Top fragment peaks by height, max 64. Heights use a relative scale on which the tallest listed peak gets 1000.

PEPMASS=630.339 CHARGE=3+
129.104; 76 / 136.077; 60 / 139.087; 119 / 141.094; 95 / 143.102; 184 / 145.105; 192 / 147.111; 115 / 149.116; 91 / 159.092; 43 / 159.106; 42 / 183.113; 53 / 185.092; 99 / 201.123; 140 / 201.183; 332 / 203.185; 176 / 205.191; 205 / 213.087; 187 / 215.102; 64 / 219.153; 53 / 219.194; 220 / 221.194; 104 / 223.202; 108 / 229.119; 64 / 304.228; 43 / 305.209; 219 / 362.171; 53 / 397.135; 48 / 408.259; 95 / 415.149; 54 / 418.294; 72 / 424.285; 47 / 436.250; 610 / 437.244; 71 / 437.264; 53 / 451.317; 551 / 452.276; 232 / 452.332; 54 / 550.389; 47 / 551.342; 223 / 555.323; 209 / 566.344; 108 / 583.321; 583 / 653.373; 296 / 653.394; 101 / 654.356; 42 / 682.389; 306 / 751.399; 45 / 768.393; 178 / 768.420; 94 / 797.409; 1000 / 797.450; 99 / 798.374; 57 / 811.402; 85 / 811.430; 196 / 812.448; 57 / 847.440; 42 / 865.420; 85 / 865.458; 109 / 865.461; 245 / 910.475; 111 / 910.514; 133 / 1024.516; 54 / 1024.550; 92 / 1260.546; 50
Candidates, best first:
#1 [iTRAQ8plex]-MFVDLNPDSDK[iTRAQ8plex] (0.90)
Chemical formula: C69[13C]14H133N19[15N]2O26S
Share of listed intensity explained: 53%
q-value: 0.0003
Measured neutral mass: 1887.995 Da
Order not fixed by the main ion series: none
Interpreted peaks:
ion	m/z
internal PD-28	185.092
internal DL-28	201.123
internal PD	213.087
internal VD	215.102
internal DL	229.119
cleaved tag	305.209
internal FVD	362.171
a1	408.259
b1	436.250
y1	451.317
a2	555.323
y2	566.344
b2	583.321
y3	653.373
b3	682.389
y4	768.393
b4	797.409
y5-18	847.440
y5	865.458
b5	910.514
b6	1024.550

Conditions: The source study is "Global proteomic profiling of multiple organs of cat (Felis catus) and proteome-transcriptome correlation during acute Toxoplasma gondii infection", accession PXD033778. Biological source: Felis catus. Conditions of this sample: time: 7 days post-infection. The proteins underwent trypsin digestion. Instrument | TripleTOF 5600.